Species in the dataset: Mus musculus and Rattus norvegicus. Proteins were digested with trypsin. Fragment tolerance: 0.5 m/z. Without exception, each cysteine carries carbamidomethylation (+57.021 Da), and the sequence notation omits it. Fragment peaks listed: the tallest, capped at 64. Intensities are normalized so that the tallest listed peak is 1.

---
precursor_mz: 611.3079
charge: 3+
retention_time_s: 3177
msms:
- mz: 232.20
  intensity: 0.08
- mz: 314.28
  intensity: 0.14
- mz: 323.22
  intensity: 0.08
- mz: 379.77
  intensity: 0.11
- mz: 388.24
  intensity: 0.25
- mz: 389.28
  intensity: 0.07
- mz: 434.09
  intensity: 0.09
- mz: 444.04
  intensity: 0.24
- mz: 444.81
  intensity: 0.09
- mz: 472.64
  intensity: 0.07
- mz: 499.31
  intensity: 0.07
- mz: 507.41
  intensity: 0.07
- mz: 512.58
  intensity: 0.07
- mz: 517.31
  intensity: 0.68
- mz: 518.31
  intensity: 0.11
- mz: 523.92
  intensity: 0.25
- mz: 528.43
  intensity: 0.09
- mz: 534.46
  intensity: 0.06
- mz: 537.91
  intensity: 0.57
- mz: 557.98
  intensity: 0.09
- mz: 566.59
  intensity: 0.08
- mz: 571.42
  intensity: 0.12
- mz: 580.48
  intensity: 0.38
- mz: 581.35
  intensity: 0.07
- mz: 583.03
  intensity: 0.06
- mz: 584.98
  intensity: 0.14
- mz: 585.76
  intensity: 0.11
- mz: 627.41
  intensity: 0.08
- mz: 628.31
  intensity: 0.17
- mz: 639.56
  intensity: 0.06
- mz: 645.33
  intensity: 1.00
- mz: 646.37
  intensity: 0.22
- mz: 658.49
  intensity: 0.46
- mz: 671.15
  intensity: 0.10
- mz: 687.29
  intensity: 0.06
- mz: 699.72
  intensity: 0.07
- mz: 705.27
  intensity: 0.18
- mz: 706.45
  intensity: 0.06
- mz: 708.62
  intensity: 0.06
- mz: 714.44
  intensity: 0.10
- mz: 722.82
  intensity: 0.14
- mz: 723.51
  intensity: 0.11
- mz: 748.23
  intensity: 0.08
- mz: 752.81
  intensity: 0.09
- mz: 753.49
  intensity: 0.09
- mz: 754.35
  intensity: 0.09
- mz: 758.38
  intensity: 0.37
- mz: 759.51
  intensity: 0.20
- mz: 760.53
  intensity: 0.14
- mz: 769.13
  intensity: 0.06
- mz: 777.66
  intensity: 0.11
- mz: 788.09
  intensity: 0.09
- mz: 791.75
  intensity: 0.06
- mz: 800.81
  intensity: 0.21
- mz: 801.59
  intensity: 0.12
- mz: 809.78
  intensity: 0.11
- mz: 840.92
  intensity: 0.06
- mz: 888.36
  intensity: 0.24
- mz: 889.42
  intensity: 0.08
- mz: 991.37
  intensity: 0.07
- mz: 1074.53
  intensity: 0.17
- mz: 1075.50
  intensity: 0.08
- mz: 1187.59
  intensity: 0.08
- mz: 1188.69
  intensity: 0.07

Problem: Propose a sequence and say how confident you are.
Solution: YNRPVEEWLQEK(+27.99)GR, probability 0.90

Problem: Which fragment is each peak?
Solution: 232.20 [y2]; 388.24 [y3]; 517.31 [y4]; 645.33 [y5]; 323.22 [y5²⁺]; 758.38 [y6]; 379.77 [y6²⁺]; 472.64 [y7²⁺]; 699.72 [y11²⁺]; 434.09 [b3]; 888.36 [b7]; 1074.53 [b8]; 537.91 [b8²⁺]; 1187.59 [b9]; 658.49 [b10²⁺]; 722.82 [b11²⁺]; 800.81 [b12²⁺]; 499.31 [y4-H2O]; 627.41 [y5-H2O]; 628.31 [y5-NH3]; 389.28 [y3+i]; 518.31 [y4+i]; 646.37 [y5+i]; 759.51 [y6+i]; 889.42 [b7+i]; 1075.50 [b8+i]; 1188.69 [b9+i]

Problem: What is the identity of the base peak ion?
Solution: m/z 645.33, ion y5, the last 5 residues (QEKGR), charge 1+.

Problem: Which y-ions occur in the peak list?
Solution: y2, y3, y4, y5, y6, y7 and y11.

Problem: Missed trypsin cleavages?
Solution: No missed sites.

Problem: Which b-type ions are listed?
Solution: b3, b7, b8, b9, b10, b11 and b12.